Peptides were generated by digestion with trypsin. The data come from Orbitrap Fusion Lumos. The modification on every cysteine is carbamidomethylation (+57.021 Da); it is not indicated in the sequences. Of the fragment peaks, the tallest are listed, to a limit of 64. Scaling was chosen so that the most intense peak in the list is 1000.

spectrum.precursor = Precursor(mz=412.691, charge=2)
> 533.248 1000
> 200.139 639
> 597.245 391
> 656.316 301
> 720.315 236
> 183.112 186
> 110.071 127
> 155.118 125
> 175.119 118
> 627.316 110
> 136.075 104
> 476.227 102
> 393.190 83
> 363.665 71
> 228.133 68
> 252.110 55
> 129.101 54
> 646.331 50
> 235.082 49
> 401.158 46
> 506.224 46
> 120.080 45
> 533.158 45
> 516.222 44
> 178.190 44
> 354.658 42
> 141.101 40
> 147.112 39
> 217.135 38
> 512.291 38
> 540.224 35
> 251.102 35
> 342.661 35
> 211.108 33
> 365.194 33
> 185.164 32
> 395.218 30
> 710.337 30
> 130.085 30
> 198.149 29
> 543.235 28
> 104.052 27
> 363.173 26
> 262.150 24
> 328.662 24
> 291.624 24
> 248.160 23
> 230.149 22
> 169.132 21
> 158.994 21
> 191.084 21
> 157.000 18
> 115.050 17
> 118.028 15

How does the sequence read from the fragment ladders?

Precursor m/z 412.691 at 2+ works out to 823.367 Da neutral mass.

y series, reading in from the C-terminus, initial value water plus a proton (19.018):
y1 175.119: +156.101 = R
y3 393.190: +218.071 = a gap that could be A + M(+15.99), or M + S
y4 540.224: +147.034 = M(+15.99)
y5 597.245: +57.021 = G
y6 710.337: +113.092 = L/I
End of the y ladder to MH+: 114.04 = N

The steps fix NLGM[Oxidation]{218.071}R, where a mass stands for residues that they leave open. I and L are not distinguished.

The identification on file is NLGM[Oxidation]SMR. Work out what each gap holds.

SM accounts for the 218.071 gap (calc. 218.073).
Whole peptide: calculated 823.368 Da, measured 823.367.

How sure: 0.95
Annotated peaks:
- 104.052: M immonium
- 175.119: y1
- 200.139: a2
- 211.108: b2-NH3
- 228.133: b2
- 393.190: y3
- 476.227: y4-CH4SO
- 533.248: y5-CH4SO
- 540.224: y4
- 597.245: y5
- 646.331: y6-CH4SO
- 710.337: y6